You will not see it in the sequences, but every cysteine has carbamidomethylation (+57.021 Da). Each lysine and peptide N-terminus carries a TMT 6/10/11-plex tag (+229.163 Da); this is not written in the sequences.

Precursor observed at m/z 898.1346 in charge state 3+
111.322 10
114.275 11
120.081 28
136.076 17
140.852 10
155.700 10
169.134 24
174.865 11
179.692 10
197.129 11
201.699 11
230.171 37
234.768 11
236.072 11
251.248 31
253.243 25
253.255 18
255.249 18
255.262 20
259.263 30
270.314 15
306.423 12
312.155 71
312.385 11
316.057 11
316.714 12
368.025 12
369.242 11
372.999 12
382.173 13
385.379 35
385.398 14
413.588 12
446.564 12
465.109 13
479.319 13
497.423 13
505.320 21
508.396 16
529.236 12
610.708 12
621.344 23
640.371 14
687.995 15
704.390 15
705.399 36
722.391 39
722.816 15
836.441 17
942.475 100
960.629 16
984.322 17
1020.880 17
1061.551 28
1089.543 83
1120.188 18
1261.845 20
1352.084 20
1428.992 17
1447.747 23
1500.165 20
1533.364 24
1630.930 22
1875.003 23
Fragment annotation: 505.320 y2 | 705.399 y4 | 836.441 y5 | 621.344 b3 | 722.391 b4 | 942.475 b6 | 1089.543 b7 | 1061.551 a7 | 312.155 int PVD | 120.081 imm F | 136.076 imm Y | 230.171 tag ion
Likeliest peptide: LYDTYGFPVDLTELMAEEK (probable)
Chemical formula: C118[13C]8H192N22[15N]2O38S; Precursor mass error: +2.2 ppm; Organism: Mytilus galloprovincialis; Neutral mass: 2691.382 Da; Order taken from the database: L1-D3, Y5-G6, P8-L14, A16-E17, E18-K19

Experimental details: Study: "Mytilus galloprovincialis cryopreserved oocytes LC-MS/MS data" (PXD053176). organism=Mytilus galloprovincialis. The sample: material: oocytes; multiplexed conditions: seawater control, DMSO 1.5 M, ethylene glycol 1.5 M, each cryoprotectant with flash freezing or monitored slow freezing; fraction: 5. The peptides result from digestion with trypsin. MS/MS acquired on LTQ Orbitrap Elite.